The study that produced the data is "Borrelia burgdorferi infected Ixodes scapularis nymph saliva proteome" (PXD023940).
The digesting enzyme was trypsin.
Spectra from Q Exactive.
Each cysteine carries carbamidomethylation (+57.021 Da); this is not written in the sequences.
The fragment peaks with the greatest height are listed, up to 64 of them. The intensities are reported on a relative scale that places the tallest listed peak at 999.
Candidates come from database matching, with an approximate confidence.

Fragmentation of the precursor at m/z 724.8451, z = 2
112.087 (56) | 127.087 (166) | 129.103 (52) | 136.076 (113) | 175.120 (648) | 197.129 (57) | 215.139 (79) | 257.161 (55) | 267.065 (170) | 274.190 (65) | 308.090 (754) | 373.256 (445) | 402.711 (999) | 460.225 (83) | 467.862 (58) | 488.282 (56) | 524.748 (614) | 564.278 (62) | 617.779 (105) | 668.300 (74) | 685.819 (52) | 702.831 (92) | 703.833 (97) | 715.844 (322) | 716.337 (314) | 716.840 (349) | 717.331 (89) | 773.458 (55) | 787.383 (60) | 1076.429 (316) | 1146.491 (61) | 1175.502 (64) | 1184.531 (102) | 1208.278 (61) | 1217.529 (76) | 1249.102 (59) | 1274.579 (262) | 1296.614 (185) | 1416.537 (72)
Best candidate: LTADEDCRDVVR, 99%
Modifications: only the fixed ones
Calculated mass: 1447.6725 Da
Explained intensity: 70%
Bonds covered: 9 of 11
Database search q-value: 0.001
Species: Ixodes scapularis
Neutral mass: 1447.676 Da
Stretches of unproven order: A3-D4, C7-R8
Labelled peaks:
y6²⁺	402.711
y1	175.120
y8²⁺	524.748
y3	373.256
precursor-NH3²⁺+i	716.840
precursor-H2O²⁺	715.844
b9	1076.429
precursor-NH3²⁺	716.337
b11	1274.579
y10²⁺	617.779
y7²⁺	460.225
b2	215.139
y10-NH3	1217.529
y11²⁺	668.300
y2	274.190
b10	1175.502
y9-NH3	1146.491
y6-NH3	787.383
b2-H2O	197.129
y4	488.282
imm. R-NH3	112.087
y2-NH3	257.161